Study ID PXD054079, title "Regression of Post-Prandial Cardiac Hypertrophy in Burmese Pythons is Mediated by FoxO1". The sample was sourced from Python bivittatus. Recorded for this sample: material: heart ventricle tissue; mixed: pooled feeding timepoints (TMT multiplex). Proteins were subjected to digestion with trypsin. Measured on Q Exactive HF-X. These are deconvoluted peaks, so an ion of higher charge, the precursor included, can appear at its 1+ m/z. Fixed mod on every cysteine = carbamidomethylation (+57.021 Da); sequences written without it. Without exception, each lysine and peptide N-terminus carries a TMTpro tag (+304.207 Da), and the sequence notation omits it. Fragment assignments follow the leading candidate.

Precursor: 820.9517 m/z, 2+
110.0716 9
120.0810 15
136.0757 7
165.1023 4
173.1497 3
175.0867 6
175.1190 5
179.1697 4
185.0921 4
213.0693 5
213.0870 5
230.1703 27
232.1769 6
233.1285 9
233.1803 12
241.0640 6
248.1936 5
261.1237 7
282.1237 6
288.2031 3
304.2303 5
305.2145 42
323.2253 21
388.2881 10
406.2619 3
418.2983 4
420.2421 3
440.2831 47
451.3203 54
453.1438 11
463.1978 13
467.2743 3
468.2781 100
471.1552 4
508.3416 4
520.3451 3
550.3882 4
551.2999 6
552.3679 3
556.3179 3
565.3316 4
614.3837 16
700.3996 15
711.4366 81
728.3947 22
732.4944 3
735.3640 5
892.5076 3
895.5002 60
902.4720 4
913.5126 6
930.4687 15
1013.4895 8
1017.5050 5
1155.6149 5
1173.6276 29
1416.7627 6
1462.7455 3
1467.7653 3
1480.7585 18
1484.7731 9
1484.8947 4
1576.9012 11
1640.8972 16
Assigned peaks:
b(1)+ 468.2781
y(3)+ 711.4366
y(4)-H2O+ 895.5002
y(1)+ 451.3203
a(1)+ 440.2831
whole tag 305.2145
y(6)+ 1173.6276
b(3)+ 728.3947
y(2)+ 614.3837
prec+ 1640.8972
b(4)+ 930.4687
a(3)+ 700.3996
int(PYW[+15.9949]) 463.1978
int(PY-CO) 233.1285
immonium Y 136.0757
int(PY) 261.1237
y(4)+ 913.5126
b(2)+ 565.3316
a(4)+ 902.4720
Best hit: YPYW[+15.9949]PYK
Confidence: 90%
PTMs: oxidation on W4
Molecular formula: C70[13C]14H115N11[15N]4O18
Monoisotopic mass: 1639.8896 Da
Error: -0.4 ppm
Intensity explained: 65%
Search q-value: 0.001
Taxon: Python bivittatus
Neutral mass: 1639.889 Da
Stretches of unproven order: none